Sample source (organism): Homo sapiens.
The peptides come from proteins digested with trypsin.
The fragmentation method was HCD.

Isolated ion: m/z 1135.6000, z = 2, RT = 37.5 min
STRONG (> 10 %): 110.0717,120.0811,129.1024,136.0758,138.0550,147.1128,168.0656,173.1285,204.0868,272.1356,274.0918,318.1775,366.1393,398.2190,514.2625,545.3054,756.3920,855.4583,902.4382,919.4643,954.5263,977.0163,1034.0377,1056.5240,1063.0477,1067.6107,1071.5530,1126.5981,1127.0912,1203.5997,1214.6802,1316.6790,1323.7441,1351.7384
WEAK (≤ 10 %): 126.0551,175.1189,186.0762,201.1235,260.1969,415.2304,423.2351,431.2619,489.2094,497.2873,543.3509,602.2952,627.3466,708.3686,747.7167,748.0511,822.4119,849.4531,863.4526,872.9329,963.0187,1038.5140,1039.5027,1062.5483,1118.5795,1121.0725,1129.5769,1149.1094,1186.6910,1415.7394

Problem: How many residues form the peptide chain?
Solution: The peptide has 19 residues.

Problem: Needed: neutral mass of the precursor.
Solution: Neutral mass = 2 × (m/z − 1.00728) = 2269.185 Da.

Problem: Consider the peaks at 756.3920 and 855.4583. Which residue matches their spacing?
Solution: Difference 99.0663, in line with valine (V) (residue mass 99.0684).

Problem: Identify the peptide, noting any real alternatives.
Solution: RDLEIEVVLFHPNYNINGK 99%

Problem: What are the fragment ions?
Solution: 147.1128 y1, 318.1775 y3, 431.2619 y4, 545.3054 y5, 708.3686 y6, 822.4119 y7, 919.4643 y8, 1056.5240 y9, 1203.5997 y10, 602.2952 y10²⁺, 1316.6790 y11, 1415.7394 y12, 272.1356 b2, 514.2625 b4, 627.3466 b5, 756.3920 b6, 855.4583 b7, 954.5263 b8, 1067.6107 b9, 1214.6802 b10, 1351.7384 b11, 863.4526 b14²⁺, 977.0163 b16²⁺, 1034.0377 b17²⁺, 1062.5483 b18²⁺, 129.1024 y1-H2O, 902.4382 y8-NH3, 1039.5027 y9-NH3, 1186.6910 a10, 1323.7441 a11, 1126.5981 precursor-H2O²⁺, 1127.0912 precursor-NH3²⁺, 398.2190 internal LFH, 489.2094 internal PNYN, 497.2873 internal VLFH, 110.0717 H immonium, 120.0811 F immonium, 136.0758 Y immonium, 1063.0477 b18²⁺ 13C